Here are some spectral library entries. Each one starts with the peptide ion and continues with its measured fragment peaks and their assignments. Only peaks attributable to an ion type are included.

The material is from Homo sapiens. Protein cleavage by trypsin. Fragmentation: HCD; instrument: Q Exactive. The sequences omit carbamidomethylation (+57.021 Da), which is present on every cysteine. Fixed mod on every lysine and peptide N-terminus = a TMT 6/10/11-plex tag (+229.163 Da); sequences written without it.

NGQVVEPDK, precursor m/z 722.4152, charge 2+
230.170   1000 cleaved tag
344.214   171 b1
376.275   605 y1
401.234   39 b2
501.296   172 a3
529.293   242 b3
570.344   246 y3-H2O
588.357   404 y3
600.366   43 a4
628.361   224 b4
717.400   79 y4
727.430   153 b5
816.469   56 y5
828.481   58 a6
856.469   180 b6
915.529   49 y6
1068.550   177 b8
Estimated confidence: near certain, 99%

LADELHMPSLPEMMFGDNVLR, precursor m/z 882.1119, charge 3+
120.081   36 imm(F)
157.097   44 internal PS-CO
167.082   80 internal PS-H2O
175.119   83 y1
185.092   65 internal PS
199.108   49 internal PE-CO
227.103   90 internal PE
230.170   119 cleaved tag
251.150   41 internal LH
269.107   19 internal HM
280.165   66 internal PSL-H2O
298.122   16 internal MPS-H2O
298.176   13 internal PSL
315.258   34 a1
316.132   18 internal MPS
343.254   74 b1
358.142   79 internal PEM
414.292   15 b2
454.756   442 b6++
484.286   29 y4-NH3
501.314   263 y4
520.276   50 b7++
529.318   336 b3
603.313   41 b9-H2O++
603.814   44 b9-H2O++ isotope
612.315   35 b9++
616.341   15 y5
630.365   80 a4
658.361   754 b4
673.363   64 y6
743.450   159 a5
771.445   1000 b5
820.432   101 y7
880.510   106 a6
908.505   176 b6
951.473   99 y8
1039.545   67 b7
1082.511   140 y9
1193.536   16 y10-H2O
1211.553   61 y10
1308.606   519 y11
1421.700   20 y12
1508.726   51 y13
1587.755   18 y14-H2O
1605.775   293 y14
1736.812   15 y15
Estimated confidence: near certain, 99%

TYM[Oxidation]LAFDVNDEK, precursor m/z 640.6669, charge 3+
120.081   644 imm(F)
136.076   137 imm(Y)
191.118   60 internal AF-CO
219.113   55 internal AF
230.077   52 internal ND
230.171   832 cleaved tag
263.103   132 internal FD
331.219   118 b1
376.276   1000 y1
466.287   96 a2
487.309   163 y2-H2O
494.283   645 b2
505.319   566 y2
577.320   215 b3-CH4SO
620.347   313 y3
690.403   187 b4-CH4SO
717.361   128 y4-NH3
726.409   101 a4
734.389   332 y4
754.402   458 b4
761.442   188 b5-CH4SO
797.447   59 a5
816.435   61 y5-NH3
825.439   302 b5
833.459   87 y5
948.483   77 y6
972.514   52 b6
1023.533   206 b7-CH4SO
1087.537   167 b7
Estimated confidence: near certain, 99%

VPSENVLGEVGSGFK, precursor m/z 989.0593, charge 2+
185.092   32 internal PS
230.170   1000 cleaved tag
296.124   14 internal PSE-H2O
301.244   551 a1
314.134   31 internal PSE
329.239   477 b1
331.125   14 internal SEN
376.276   175 y1
428.178   93 internal PSEN
485.328   12 a3
513.323   12 b3
523.346   54 y2
527.246   95 internal PSENV
580.366   104 y3
640.330   31 internal PSENVL
642.368   68 b4
667.400   59 y4
724.419   206 y5
728.419   12 a5
756.408   120 b5
823.489   133 y6
827.483   42 a6
855.481   87 b6
934.519   14 y7-H2O
952.529   32 y7
968.559   14 b7
980.552   18 p-NH3++
991.537   13 y8-H2O
1009.553   222 y8
1122.638   139 y9
1154.623   57 b9
1221.703   37 y10
1253.687   13 b10
1254.701   17 b10 isotope
1335.743   34 y11
1631.866   32 y14-NH3
1648.872   138 y14
1649.879   176 y14 isotope
Estimated confidence: near certain, 99%

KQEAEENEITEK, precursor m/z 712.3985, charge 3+
230.170   1000 cleaved tag
294.219   45 b1++
358.245   69 b2++
376.275   628 y1
422.768   614 b3++
458.288   168 b4++
505.318   293 y2
513.803   48 b5-H2O++
522.809   490 b5++
587.330   468 b6++
587.427   68 b1
606.366   748 y3
644.350   582 b7++
700.357   53 b8-NH3++
706.392   173 p-H2O+++
706.725   306 p-NH3+++
708.872   570 b8++
715.489   46 b2
719.449   404 y4
756.907   44 b9-NH3++
815.931   39 b10++
816.531   53 a3
844.531   48 b3
848.499   62 y5
962.535   182 y6
1044.605   150 b5
Estimated confidence: near certain, 99%

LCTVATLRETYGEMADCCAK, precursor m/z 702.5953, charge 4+
133.043   183 imm(C(cam))
136.076   50 imm(Y)
159.077   35 internal GE-CO
175.090   29 internal MA-CO
187.071   63 internal GE
203.085   34 internal MA
230.170   422 cleaved tag
276.065   69 internal DC
304.176   39 y3++
315.260   65 a1
318.112   59 internal GEM
321.069   27 internal CC
343.255   115 b1
376.276   777 y1
384.191   50 y4++
447.313   1000 y2
503.286   71 b2
572.840   57 b8++
576.339   26 a3
586.324   28 b3-H2O
604.333   124 b3
607.344   586 y3
687.885   99 b10++
767.374   192 y4
769.422   70 b11++
774.439   75 b5
797.928   213 b12++
853.444   27 b13-H2O++
862.449   996 b13++
875.487   61 b6
882.402   132 y5
927.969   209 b14++
953.439   36 y6
963.489   70 b15++
1021.002   255 b16++
Estimated confidence: near certain, 99%